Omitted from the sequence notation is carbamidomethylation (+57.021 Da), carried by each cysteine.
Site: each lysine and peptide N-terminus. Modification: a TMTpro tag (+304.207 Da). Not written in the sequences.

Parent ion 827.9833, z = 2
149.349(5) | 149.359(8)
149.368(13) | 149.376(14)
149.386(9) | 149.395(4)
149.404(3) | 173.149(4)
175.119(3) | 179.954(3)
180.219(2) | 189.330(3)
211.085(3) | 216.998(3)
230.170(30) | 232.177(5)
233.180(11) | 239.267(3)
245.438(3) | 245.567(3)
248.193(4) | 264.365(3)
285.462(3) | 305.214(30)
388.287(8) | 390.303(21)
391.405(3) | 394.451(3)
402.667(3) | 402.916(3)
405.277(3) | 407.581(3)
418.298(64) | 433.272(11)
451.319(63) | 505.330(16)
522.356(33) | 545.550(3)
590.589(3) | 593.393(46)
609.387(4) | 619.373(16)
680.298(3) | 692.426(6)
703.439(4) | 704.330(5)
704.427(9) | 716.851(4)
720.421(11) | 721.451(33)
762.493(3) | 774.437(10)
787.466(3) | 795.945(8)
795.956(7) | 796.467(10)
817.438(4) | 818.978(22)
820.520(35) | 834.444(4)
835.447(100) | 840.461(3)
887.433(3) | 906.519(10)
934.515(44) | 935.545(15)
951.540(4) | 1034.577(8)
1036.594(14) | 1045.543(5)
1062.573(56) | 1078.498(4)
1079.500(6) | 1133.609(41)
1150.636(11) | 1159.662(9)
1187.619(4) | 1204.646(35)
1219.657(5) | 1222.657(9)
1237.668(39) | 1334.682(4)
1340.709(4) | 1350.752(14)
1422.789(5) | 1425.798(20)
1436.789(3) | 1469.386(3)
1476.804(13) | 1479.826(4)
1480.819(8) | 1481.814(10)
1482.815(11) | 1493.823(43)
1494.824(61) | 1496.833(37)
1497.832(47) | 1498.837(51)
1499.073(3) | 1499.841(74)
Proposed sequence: LSNTDVQAAK
Confidence: 99%
Runners-up: n/a
Modifications: only the fixed ones | Formula: C59[13C]14H125N15[15N]4O23 | Calculated mass: 1653.9547 Da | Precursor mass error: -1.6 ppm | Bond coverage: 9 of 9 | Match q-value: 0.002 | Neutral mass: 1653.952 Da | Peptide ends: one end was not made by the enzyme
Marked peaks:
b5: 835.447
b1: 418.298
y1: 451.319
b7: 1062.573
y3: 593.393
b6: 934.515
b8: 1133.609
y9: 1237.668
b9: 1204.646
y5: 820.520
y2: 522.356
y4: 721.451
whole tag: 305.214
precursor-H2O^2+: 818.978
a1: 390.303
b2: 505.330
b3: 619.373
y6: 935.545
y7: 1036.594
y8: 1150.636
b4: 720.421
a6: 906.519
y4-NH3: 704.427
a7: 1034.577
a4: 692.426
b7-NH3: 1045.543
y9-H2O: 1219.657
b9-NH3: 1187.619
b5-H2O: 817.438
y4-H2O: 703.439

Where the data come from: The sample was prepared from Homo sapiens. Peptides were produced with trypsin as the protease. Instrument and fragmentation method: Orbitrap Fusion Lumos, HCD.